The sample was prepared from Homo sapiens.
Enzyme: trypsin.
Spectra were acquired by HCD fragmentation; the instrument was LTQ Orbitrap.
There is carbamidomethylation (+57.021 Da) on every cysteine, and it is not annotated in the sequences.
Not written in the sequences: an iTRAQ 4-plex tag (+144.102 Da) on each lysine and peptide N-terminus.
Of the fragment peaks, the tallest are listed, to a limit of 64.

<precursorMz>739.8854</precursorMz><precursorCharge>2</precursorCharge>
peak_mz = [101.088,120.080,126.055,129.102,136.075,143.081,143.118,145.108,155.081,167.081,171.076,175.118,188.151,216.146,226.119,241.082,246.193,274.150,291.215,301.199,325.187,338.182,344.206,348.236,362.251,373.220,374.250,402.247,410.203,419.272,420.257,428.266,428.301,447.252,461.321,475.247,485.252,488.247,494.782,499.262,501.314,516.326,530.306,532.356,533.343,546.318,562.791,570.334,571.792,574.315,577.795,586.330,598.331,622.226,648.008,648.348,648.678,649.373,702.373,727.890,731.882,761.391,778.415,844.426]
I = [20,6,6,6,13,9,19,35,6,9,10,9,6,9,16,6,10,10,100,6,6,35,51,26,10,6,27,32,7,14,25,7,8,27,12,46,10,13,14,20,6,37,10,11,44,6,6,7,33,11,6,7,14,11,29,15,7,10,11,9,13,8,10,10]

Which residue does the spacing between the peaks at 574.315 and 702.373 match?
The two peaks differ by 128.058; this matches glutamine (Q), residue mass 128.059.

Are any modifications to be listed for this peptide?
None to report.

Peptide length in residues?
Number of residues: 10.

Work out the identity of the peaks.
y1: 291.215
b2: 344.206
b3: 475.247
y3: 533.343
whole tag: 145.108
y2-H2O: 402.247
a3: 447.252
y2: 420.257
b5: 702.373
b4: 574.315
b1: 216.146
a4: 546.318
a1: 188.151

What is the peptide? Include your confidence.
1. AQMVQEDLEK (0.99)